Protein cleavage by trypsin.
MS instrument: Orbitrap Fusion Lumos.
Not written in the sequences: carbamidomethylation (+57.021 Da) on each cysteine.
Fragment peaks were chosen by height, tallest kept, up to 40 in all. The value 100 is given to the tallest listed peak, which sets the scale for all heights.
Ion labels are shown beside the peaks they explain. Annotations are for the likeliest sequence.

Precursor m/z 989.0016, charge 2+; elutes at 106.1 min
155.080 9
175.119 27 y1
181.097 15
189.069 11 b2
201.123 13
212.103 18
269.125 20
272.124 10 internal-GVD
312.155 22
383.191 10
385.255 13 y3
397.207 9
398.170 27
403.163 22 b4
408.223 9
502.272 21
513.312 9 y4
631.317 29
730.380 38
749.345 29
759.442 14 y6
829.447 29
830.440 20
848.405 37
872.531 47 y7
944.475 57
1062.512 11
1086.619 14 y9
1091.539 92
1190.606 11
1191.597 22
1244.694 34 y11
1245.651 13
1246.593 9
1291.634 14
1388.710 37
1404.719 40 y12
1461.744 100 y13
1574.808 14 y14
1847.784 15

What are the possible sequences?
1. MGVDIGCGTVDLFVQPIR: firm, 99%

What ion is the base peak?
The identity of the m/z 1461.744 peak is y13: the last 13 residues (GCGTVDLFVQPIR), charge 1+.

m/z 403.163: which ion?
The ion at m/z 403.163 is b4, corresponding to the first 4 residues (MGVD), charge 1+.